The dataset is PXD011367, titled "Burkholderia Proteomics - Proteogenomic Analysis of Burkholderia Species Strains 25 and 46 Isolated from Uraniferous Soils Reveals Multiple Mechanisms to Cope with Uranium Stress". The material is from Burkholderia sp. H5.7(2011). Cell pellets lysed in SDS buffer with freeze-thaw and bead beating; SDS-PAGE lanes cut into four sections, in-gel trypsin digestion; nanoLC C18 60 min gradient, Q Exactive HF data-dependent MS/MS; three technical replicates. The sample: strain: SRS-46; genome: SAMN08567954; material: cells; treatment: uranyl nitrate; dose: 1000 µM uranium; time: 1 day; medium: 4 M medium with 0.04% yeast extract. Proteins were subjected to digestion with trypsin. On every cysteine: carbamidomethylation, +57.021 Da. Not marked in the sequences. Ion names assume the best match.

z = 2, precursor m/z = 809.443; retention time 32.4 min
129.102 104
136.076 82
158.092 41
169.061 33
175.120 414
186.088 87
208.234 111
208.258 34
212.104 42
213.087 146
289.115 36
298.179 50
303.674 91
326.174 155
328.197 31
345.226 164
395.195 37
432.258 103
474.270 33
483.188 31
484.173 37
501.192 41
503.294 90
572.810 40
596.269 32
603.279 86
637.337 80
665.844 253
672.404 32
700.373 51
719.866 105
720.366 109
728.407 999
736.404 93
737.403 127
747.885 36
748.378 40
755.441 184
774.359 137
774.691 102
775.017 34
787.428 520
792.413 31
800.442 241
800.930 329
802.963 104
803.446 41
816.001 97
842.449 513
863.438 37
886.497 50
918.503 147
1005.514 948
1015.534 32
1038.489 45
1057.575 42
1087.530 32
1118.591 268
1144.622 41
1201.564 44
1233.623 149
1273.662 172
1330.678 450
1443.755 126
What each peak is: 136.076: immonium Y | 158.092: y1-NH3 | 175.120: y1 | 328.197: y3-NH3 | 345.226: y3 | 474.270: y4 | 572.810: b10(2+) | 637.337: b11(2+) | 700.373: b6 | 755.441: y7 | 800.442: precursor-H2O(2+) | 800.930: precursor-NH3(2+) | 863.438: b7 | 918.503: y8 | 1057.575: y9-NH3 | 1144.622: b10 | 1273.662: b11 | 1443.755: b13
Call: TSINQRYPLAEVAR
Confidence: fairly confident, 90%
Could also be: n/a
Mods: none; Chemical formula: C70H116N22O22; Neutral mass: 1616.871 Da; Order taken from the database: T1-R6, P8-A10, V12-A13